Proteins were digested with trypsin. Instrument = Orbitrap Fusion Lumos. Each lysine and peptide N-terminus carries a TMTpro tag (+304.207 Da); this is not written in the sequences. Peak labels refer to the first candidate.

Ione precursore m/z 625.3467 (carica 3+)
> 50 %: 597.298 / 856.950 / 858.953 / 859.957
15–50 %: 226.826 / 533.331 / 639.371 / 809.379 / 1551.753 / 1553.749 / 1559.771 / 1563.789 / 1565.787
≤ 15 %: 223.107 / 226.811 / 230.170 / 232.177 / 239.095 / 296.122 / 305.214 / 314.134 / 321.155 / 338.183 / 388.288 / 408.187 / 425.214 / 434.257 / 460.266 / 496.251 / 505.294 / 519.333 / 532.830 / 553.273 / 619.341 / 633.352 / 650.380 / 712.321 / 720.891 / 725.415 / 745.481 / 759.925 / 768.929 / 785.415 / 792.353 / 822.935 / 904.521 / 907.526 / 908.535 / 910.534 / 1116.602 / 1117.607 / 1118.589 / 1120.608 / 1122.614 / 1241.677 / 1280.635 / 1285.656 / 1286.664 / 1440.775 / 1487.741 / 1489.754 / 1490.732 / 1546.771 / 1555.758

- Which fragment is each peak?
  y2 +YR (338.183), y3 +S (425.214), y4 +A (496.251), y5 +T (597.298), y6 +D (712.321), y7 +P (809.379), y8 +K (1241.677), y10 +AQ (1440.775), y10^2 (720.891), b1 +E (434.257), b2 +A (505.294), b3 +Q (633.352), b4^2 +K (533.331), b6^2 +PD (639.371), b8^2 +TA (725.415), b9^2 +S (768.929), y2-NH3 (321.155), y3-NH3 (408.187), y7-NH3 (792.353), b9-H2O^2 (759.925), prec-H2O^3 (619.341), int. PDT-H2O (296.122), int. PDT (314.134), cleaved tag (305.214)

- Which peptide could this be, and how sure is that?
  EAQKPDTASYR [confident, 99%]

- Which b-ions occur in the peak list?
  b1, b2, b3, b4, b6, b8 and b9.

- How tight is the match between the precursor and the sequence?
  Since the calculated m/z is 625.3470, the error works out to -0.4 ppm.